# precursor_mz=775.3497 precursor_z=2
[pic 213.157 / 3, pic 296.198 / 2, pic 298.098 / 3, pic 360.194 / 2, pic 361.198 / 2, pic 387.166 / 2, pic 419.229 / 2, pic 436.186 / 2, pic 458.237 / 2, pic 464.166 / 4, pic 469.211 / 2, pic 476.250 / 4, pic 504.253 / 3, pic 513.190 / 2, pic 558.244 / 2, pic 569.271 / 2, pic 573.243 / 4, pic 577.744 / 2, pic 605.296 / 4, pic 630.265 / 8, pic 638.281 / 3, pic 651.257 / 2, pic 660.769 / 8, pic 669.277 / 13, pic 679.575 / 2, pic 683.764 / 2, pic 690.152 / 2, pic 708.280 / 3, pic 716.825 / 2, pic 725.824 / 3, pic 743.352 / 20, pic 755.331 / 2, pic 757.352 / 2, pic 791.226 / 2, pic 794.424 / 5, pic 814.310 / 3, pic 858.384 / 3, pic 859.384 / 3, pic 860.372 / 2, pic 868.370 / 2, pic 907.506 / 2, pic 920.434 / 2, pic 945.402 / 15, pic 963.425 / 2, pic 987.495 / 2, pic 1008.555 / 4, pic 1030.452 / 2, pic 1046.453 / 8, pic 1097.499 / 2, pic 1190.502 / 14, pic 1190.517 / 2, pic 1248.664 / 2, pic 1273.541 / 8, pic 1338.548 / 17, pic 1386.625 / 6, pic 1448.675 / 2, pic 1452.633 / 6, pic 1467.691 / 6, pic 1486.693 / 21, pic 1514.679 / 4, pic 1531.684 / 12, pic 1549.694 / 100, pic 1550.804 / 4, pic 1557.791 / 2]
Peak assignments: y3 +C(+57.02)EK (436.186) | y4 +H (573.243) | y5 +G (630.265) | y6 +L (743.352) | y7 +D (858.384) | y8 +S (945.402) | y9 +T (1046.453) | y11 +GS (1190.517) | y12²⁺ +M(+15.99) (669.277) | y13²⁺ +L (725.824) | b2 +VL (213.157) | b3 +M(+15.99) (360.194) | b5 +GS (504.253) | b6 +T (605.296) | b9 +SDL (920.434) | y10-H2O²⁺ (558.244) | y12-CH4SO (1273.541) | y12-NH3²⁺ (660.769) | y13-CH4SO (1386.625) | y13-H2O²⁺ (716.825) | b3-CH4SO (296.198) | a5 (476.250) | precursor (1549.694) | y7 isotope (859.384)
Putative peptide: VLM(+15.99)GSTSDLGHC(+57.02)EK, 0.99
Calculated mass: 1548.6912 Da | Backbone bonds with an ion: 10 of 13 | Measured neutral mass: 1548.685 Da | Peptide ends: one end was not made by the enzyme | Order not fixed by the main ion series: G4-S5, C12-K14

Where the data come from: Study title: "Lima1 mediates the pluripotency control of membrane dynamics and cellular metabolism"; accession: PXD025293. The sample originates from Mus musculus. Digestion was done with trypsin. Instrument of acquisition: timsTOF Pro. Where isotope peaks gave a fragment's charge, it was converted to its singly charged m/z.